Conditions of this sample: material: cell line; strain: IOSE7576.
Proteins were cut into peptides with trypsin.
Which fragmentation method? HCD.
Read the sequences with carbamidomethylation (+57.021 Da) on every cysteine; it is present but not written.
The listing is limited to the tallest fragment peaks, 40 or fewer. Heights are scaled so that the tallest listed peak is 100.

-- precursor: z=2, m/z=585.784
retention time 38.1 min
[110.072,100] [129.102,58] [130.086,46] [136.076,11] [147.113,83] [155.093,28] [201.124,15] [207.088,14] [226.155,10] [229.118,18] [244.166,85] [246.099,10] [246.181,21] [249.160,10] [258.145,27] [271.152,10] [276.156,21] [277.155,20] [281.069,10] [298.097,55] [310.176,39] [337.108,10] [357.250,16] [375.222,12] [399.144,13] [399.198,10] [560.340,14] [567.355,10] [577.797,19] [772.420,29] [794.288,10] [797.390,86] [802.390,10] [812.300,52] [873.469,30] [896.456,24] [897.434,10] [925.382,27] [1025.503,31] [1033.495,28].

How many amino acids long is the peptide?
A total of 10 residues.

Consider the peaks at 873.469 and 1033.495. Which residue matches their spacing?
Observed difference: 160.026. Matching residue: cysteine (C) with carbamidomethylation. Residue mass: 160.031.

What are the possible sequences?
HCTPDSNIVK - 99%

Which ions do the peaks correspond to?
y1 at 147.113, y2 at 246.181, y5 at 560.340, y7 at 772.420, y8 at 873.469, y9 at 1033.495, b2 at 298.097, b3 at 399.144, b7 at 812.300, b8 at 925.382, y1-18 at 129.102, y1-17 at 130.086, b7-18 at 794.288, H immonium at 110.072

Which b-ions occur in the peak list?
b2, b3, b7 and b8.